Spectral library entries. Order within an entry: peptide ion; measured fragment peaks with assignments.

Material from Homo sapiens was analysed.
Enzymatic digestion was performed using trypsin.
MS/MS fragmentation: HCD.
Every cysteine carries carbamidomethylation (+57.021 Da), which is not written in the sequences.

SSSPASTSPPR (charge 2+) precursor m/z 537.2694
```
1. 129.067/0.03
2. 141.103/0.09 [internal PA-CO]
3. 147.077/0.06 [a2]
4. 149.046/0.06
5. 157.062/0.10 [b2-H2O]
6. 157.098/0.06 [internal SP-CO]
7. 167.056/0.15
8. 168.057/0.03
9. 169.098/0.18 [internal PA]
10. 175.072/0.07 [b2]
11. 175.120/0.03 [y1]
12. 185.093/0.09 [internal SP]
13. 199.073/0.03
14. 213.994/0.02
15. 223.065/0.03
16. 238.120/0.25 [internal SPA-H2O]
17. 239.097/0.06
18. 244.094/0.23 [b3-H2O]
19. 256.004/0.05
20. 256.131/0.15 [internal SPA]
21. 257.983/0.03
22. 272.172/0.03 [y2]
23. 281.052/0.06
24. 284.011/0.14
25. 298.028/0.03
26. 299.064/0.77
27. 301.061/0.22
28. 343.162/0.03 [internal SSPA]
29. 344.978/0.04
30. 352.201/0.03 [y3-NH3]
31. 359.030/0.07
32. 360.031/0.08
33. 369.227/0.28 [y3]
34. 388.708/0.08
35. 397.714/0.19 [y8-H2O 2+]
36. 406.719/1.00 [y8 2+]
37. 415.039/0.15
38. 416.040/0.19
39. 417.037/0.12
40. 426.202/0.04
41. 432.223/0.06
42. 441.230/0.32 [y9-H2O 2+]
43. 444.213/0.03 [internal PASTS]
44. 450.235/0.22 [y9 2+]
45. 454.974/0.11
46. 455.970/0.06
47. 456.259/0.23 [y4]
48. 464.964/0.04
49. 465.959/0.16
50. 478.978/0.06
51. 479.968/0.06
52. 496.988/0.22
53. 504.110/0.09
54. 506.983/0.09
55. 507.979/0.16
56. 522.978/0.03
57. 557.307/0.26 [y5]
58. 608.319/0.05
59. 626.333/0.04 [y6-H2O]
60. 644.340/0.82 [y6]
61. 715.378/0.42 [y7]
62. 725.353/0.03
63. 812.430/0.66 [y8]
64. 899.462/0.14 [y9]
```
Confidence in the match: high

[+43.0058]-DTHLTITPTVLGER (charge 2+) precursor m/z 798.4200
```
1. 120.081/0.08
2. 129.103/0.06
3. 136.076/0.05
4. 147.113/0.05
5. 175.119/0.09 [y1]
6. 183.113/0.04
7. 200.139/0.27
8. 225.098/0.05
9. 227.103/0.04
10. 228.134/0.14
11. 239.113/0.09 [internal TH]
12. 297.155/0.08
13. 315.166/0.05
14. 352.196/0.08 [internal THL]
15. 354.139/0.09
16. 369.150/0.12 [a3]
17. 379.137/0.06 [b3-H2O]
18. 397.146/0.65 [b3]
19. 467.227/0.06
20. 482.237/0.05 [a4]
21. 504.240/0.10
22. 506.279/0.06
23. 510.229/0.29 [b4]
24. 568.278/0.04
25. 593.264/0.15 [b5-H2O]
26. 603.307/0.09
27. 611.278/0.18 [b5]
28. 647.329/0.07
29. 668.880/0.07 [y12 2+]
30. 669.387/0.09 [y12 2+ M+1]
31. 706.350/0.09 [b6-H2O]
32. 710.903/0.06
33. 718.335/0.12
34. 719.415/0.08
35. 719.903/0.08
36. 760.424/0.07
37. 767.914/0.05
38. 771.434/0.39 [y7]
39. 776.921/0.10
40. 780.903/0.04
41. 788.310/0.06
42. 788.442/0.10
43. 788.914/0.20
44. 789.430/0.19
45. 807.402/0.05 [b7-H2O]
46. 872.483/0.49 [y8]
47. 916.373/0.04
48. 918.392/0.04
49. 934.392/0.06
50. 936.402/0.07
51. 963.453/0.04
52. 985.568/0.39 [y9]
53. 1011.550/0.07
54. 1035.475/0.06
55. 1042.588/0.06
56. 1068.602/0.04 [y10-H2O]
57. 1086.613/1.00 [y10]
58. 1134.524/0.05
59. 1136.515/0.08
60. 1199.697/0.50 [y11]
61. 1201.683/0.07
62. 1283.588/0.05
63. 1368.600/0.08
64. 1370.615/0.12
```
Confidence in the match: high